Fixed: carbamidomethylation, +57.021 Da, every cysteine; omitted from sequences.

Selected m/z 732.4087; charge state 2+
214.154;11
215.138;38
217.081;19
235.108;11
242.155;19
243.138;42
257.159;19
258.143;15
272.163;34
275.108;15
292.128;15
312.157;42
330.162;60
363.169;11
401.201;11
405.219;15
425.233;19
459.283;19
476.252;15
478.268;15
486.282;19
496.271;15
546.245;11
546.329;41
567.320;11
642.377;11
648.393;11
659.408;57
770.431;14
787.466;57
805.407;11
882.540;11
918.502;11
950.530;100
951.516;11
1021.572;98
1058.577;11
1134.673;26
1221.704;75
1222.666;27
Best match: IESLAYQLSALQK (prob. 99%)
Calculated mass: 1462.8031 Da; Precursor error: -0.2 ppm; Share of listed intensity explained: 77%; Backbone bonds with an ion: 7 of 12; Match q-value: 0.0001; Protein's organism: Oncorhynchus mykiss; Precursor neutral mass: 1462.803 Da
Assignments: a2 = 215.138 | int(ES) = 217.081 | int(AY) = 235.108 | b2 = 243.138 | y2-NH3 = 258.143 | int(SLA) = 272.163 | b3-H2O = 312.157 | b3 = 330.162 | int(AYQ) = 363.169 | b4-H2O = 425.233 | int(LAYQ) = 476.252 | b5-H2O = 496.271 | y5 = 546.329 | y6-NH3 = 642.377 | y6 = 659.408 | y7-NH3 = 770.431 | y7 = 787.466 | b7 = 805.407 | b8 = 918.502 | y8 = 950.530 | y9 = 1021.572 | y10 = 1134.673 | y11 = 1221.704

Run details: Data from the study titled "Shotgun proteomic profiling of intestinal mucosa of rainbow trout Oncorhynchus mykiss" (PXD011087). The sample was sourced from Oncorhynchus mykiss. Sample details: material: posterior intestinal mucosa; treatment: Yersinia ruckeri biotype 1 (CSF007-82) bath exposure; time: 3 days post exposure; extract: FASP tryptic digest. Digestion protease: trypsin. The instrument was TripleTOF 5600.